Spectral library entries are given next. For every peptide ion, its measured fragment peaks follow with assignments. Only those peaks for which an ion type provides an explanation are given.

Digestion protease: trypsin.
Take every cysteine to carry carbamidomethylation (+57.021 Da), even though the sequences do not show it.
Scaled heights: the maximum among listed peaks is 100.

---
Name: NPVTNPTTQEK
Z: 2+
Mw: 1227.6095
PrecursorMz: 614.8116
peak_list:
  - [212.104, 13, "b2"]
  - [293.160, 5, "b3-H2O"]
  - [311.171, 28, "b3"]
  - [395.192, 14, "b4-NH3"]
  - [412.224, 7, "b4"]
  - [508.249, 8, "b5-H2O"]
  - [526.263, 5, "b5"]
  - [557.793, 18, "y10(2+)"]
  - [606.298, 12, "y5"]
  - [686.327, 5, "y6-NH3"]
  - [703.363, 53, "y6"]
  - [724.361, 3, "b7"]
  - [817.403, 32, "y7"]
  - [918.449, 100, "y8"]
  - [1017.516, 27, "y9"]
Confidence: 99%

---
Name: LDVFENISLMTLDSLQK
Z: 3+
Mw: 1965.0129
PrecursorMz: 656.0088
peak_list:
  - [229.122, 27, "b2"]
  - [258.150, 14, "y2-NH3"]
  - [275.175, 14, "y2"]
  - [475.290, 20, "y4"]
  - [491.217, 14, "DVFE internal"]
  - [590.308, 49, "y5"]
  - [604.295, 20, "b5"]
  - [804.451, 100, "y7"]
  - [831.426, 34, "b7"]
  - [900.456, 33, "b8-H2O"]
  - [901.413, 27, "b8-NH3"]
  - [918.440, 34, "b8"]
  - [935.471, 54, "y8"]
  - [1013.544, 20, "b9-H2O"]
  - [1014.533, 40, "b9-NH3"]
  - [1031.551, 14, "b9"]
  - [1048.580, 40, "y9"]
  - [1135.590, 64, "y10"]
  - [1162.559, 20, "b10"]
Confidence: 99%

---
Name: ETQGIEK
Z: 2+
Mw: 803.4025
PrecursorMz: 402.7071
peak_list:
  - [129.101, 17, "y1-H2O"]
  - [130.086, 7, "y1-NH3"]
  - [147.113, 12, "y1"]
  - [213.084, 12, "b2-H2O"]
  - [231.099, 7, "b2"]
  - [258.144, 34, "y2-H2O"]
  - [276.154, 39, "y2"]
  - [341.142, 12, "b3-H2O"]
  - [446.258, 100, "y4"]
  - [511.257, 10, "b5-H2O"]
  - [556.307, 10, "y5-H2O"]
  - [557.287, 45, "y5-NH3"]
  - [574.311, 26, "y5"]
  - [675.355, 8, "y6"]
Confidence: 98%

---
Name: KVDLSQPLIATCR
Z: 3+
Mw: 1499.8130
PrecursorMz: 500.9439
peak_list:
  - [318.128, 6, "y2-NH3"]
  - [335.151, 5, "y2"]
  - [336.190, 4, "b6(2+)"]
  - [343.200, 4, "b3"]
  - [436.198, 17, "y3"]
  - [444.206, 4, "DLSQ internal"]
  - [456.284, 10, "b4"]
  - [489.221, 4, "y4-H2O"]
  - [490.215, 4, "y4-NH3"]
  - [507.229, 81, "y4"]
  - [525.305, 9, "b5-H2O"]
  - [543.305, 11, "b5"]
  - [620.313, 95, "y5"]
  - [643.381, 5, "a6"]
  - [653.362, 7, "b6-H2O"]
  - [654.355, 11, "b6-NH3"]
  - [671.369, 100, "b6"]
  - [733.405, 13, "y6"]
  - [768.426, 12, "b7"]
  - [830.451, 24, "y7"]
  - [864.474, 8, "b8-NH3"]
  - [881.510, 26, "b8"]
Confidence: 99%

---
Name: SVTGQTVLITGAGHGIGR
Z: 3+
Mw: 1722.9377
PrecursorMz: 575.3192
peak_list:
  - [159.115, 59, "a2"]
  - [288.158, 13, "b3"]
  - [327.172, 10, "b4-H2O"]
  - [388.182, 11, "TGQT internal"]
  - [402.250, 19, "y4"]
  - [526.299, 18, "y11(2+)"]
  - [539.304, 9, "y5"]
  - [596.321, 24, "y6"]
  - [655.341, 10, "b7-H2O"]
  - [667.366, 17, "y7"]
  - [724.384, 68, "y8"]
  - [825.431, 11, "y9"]
  - [938.513, 9, "y10"]
  - [1051.594, 100, "y11"]
  - [1150.657, 14, "y12"]
  - [1251.704, 39, "y13"]
  - [1379.768, 9, "y14"]
  - [1436.789, 18, "y15"]
  - [1519.804, 18, "y16-H2O"]
  - [1537.849, 10, "y16"]
Confidence: 99%